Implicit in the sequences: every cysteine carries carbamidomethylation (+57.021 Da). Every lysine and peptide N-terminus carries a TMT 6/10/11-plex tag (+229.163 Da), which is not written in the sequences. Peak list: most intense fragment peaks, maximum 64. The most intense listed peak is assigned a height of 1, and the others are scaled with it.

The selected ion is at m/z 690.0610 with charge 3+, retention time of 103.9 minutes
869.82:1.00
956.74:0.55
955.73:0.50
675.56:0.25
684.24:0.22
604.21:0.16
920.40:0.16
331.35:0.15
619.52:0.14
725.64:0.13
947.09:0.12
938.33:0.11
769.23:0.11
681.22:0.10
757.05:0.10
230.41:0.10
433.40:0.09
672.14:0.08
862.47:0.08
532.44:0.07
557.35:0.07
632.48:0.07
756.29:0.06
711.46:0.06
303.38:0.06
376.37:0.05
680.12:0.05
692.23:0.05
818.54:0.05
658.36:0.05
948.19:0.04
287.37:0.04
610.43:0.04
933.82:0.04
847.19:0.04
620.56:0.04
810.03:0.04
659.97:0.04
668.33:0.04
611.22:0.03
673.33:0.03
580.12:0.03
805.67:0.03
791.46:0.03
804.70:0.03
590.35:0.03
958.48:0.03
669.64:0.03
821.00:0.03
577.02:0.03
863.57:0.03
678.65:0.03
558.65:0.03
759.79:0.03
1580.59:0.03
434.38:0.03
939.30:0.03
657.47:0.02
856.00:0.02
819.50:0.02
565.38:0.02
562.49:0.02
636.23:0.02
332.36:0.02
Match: TPEEYKGWSVGK (0.99)
Formula: C87[13C]12H153N18[15N]3O26 | Theoretical neutral mass: 2067.1609 Da | Precursor error: +0.1 ppm | Explained intensity: 47% | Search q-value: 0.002 | Precursor neutral mass: 2067.161 Da | Residues whose order the peaks leave open: none
Peaks accounted for: a1 at 303.38 | b1 at 331.35 | y1 at 376.37 | y2 at 433.40 | y2 iso1 at 434.38 | y3 at 532.44 | b3 at 557.35 | b6++ at 604.21 | y7++ at 610.43 | y4 at 619.52 | y4 iso1 at 620.56 | b7++ at 632.48 | b4-H2O at 668.33 | precursor-H2O+++ at 684.24 | y8++ at 692.23 | b8++ at 725.64 | b9++ at 769.23 | y5 at 805.67 | b10++ at 818.54 | y10++ at 821.00 | b11++ at 847.19 | y6 at 862.47 | y6 iso1 at 863.57 | y11++ at 869.82

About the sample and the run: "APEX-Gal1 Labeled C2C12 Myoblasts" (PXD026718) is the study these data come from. Sample origin: Mus musculus. Recorded for this sample: strain: C2C12; material: myoblast cells; treatment: APEX-galectin-1 proximity labeling; extract: streptavidin enrichment of biotinylated proteins. The protease used was trypsin. Mass spectrometer: Orbitrap Fusion. Fragmentation method: CID. MS2 resolution: low (0.5 m/z tolerance).